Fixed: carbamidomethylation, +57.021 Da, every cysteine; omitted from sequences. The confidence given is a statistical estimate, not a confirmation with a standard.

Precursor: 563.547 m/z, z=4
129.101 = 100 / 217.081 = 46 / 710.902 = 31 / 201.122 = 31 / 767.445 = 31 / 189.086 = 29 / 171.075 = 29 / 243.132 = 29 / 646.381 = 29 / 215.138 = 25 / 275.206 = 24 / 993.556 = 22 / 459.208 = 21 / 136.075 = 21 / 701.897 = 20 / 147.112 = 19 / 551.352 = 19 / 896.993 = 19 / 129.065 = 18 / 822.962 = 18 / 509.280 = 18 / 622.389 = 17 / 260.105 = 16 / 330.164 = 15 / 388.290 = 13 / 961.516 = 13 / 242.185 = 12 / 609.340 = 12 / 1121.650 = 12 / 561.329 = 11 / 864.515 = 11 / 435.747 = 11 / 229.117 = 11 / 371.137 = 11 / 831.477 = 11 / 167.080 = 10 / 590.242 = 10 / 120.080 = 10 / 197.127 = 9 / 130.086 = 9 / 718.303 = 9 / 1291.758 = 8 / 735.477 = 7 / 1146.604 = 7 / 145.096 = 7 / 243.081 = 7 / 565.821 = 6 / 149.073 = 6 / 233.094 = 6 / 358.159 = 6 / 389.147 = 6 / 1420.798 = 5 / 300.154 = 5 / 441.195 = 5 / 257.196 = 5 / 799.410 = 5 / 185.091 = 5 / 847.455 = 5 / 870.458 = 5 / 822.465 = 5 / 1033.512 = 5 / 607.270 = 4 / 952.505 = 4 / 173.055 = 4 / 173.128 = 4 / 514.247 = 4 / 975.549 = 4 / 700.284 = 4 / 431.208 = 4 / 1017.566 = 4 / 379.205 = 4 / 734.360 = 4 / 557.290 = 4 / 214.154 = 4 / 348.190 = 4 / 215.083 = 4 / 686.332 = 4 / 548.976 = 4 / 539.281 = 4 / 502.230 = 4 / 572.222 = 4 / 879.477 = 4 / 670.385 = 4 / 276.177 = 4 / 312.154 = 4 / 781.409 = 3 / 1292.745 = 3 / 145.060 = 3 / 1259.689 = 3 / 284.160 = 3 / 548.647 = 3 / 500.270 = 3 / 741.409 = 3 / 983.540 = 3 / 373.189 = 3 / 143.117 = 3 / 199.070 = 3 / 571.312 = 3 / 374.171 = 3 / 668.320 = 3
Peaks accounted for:
  147.112 y1 +K
  275.206 y2 +K
  388.290 y3 +L
  551.352 y4 +Y
  276.177 y4^2
  622.389 y5 +A
  735.477 y6 +L
  864.515 y7 +E
  993.556 y8 +E
  217.081 b2 +TD
  330.164 b3 +L
  459.208 b4 +E
  590.242 b5 +M
  718.303 b6 +Q
  129.101 y1-H2O
  130.086 y1-NH3
  257.196 y2-H2O
  975.549 y8-H2O
  1259.689 y11-H2O
  199.070 b2-H2O
  312.154 b3-H2O
  441.195 b4-H2O
  189.086 a2
  348.190 int(LAY)
  358.159 int(DLE)
  371.137 int(EMQ-H2O)
  373.189 int(MQI)
  374.171 int(LEM)
  389.147 int(EMQ)
  502.230 int(LEMQ)
  136.075 imm Y
Best match: TDLEMQIE(+14.02)GLNEELAYLKK
Confidence in the match: very likely, 85%
Modifications: methylation on E8
Intensity explained: 42%
Cleavages seen: 13 of 18
Species: Homo sapiens

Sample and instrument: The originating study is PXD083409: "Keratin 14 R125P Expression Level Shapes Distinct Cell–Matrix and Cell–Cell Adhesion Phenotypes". Species of origin: Homo sapiens. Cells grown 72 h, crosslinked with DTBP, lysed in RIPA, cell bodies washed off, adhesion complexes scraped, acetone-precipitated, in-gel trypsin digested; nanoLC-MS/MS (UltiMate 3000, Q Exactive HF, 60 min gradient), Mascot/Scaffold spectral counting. Digestion protease: trypsin. Spectra were acquired on Q Exactive HF.